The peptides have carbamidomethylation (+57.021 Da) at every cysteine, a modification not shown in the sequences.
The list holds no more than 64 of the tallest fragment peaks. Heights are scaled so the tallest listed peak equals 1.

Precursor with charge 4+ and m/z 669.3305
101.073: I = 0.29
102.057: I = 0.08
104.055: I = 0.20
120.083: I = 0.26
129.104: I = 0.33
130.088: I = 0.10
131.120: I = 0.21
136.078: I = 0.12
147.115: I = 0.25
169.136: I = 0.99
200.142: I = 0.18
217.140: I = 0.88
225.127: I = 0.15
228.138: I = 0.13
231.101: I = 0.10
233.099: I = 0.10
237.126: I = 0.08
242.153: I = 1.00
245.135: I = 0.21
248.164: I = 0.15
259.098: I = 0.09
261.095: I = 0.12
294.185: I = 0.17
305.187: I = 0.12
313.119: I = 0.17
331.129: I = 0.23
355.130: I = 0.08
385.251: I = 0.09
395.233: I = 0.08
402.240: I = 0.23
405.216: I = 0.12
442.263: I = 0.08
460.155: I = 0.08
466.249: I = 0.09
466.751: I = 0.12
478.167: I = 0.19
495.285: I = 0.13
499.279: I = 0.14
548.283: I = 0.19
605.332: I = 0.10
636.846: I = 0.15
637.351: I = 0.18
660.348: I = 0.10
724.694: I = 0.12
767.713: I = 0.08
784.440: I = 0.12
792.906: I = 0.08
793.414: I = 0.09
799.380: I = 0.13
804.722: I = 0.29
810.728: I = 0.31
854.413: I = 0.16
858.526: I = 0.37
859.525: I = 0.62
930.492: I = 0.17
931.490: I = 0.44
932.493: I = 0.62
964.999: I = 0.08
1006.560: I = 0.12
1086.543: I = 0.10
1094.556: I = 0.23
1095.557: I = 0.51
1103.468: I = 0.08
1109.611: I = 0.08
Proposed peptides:
* LMEENEDTKNLSNEDKFELFTK, very likely
Molecular formula: C115H180N28O43S | Theoretical neutral mass: 2673.2480 Da | Cleavages seen: 11 of 21 | Species: Carnobacterium divergens | Observed mass: 2673.293 Da | Order not fixed by the main ion series: N5-E6, T8-K9, N10-K16, F17-L19
Peak annotations: 147.115 y1, 248.164 y2, 395.233 y3, 784.440 y6, 792.906 y13 2+, 605.332 y15 3+, 964.999 y16 2+, 1086.543 y18 2+, 724.694 y18 3+, 767.713 y19 3+, 810.728 y20 3+, 854.413 y21 3+, 245.135 b2, 129.104 y1-H2O, 130.088 y1-NH3, 217.140 a2, 313.119 int SNE-H2O, 331.129 int SNE, 405.216 int KFE, 102.057 imm E, 104.055 imm M, 120.083 imm F, 793.414 y13 2+ M+1

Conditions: Sample conditions: material: bacterial cells; medium: meat simulation medium; time: exponential growth phase. Cleavage enzyme: trypsin. These are HCD spectra acquired on Q Exactive HF-X.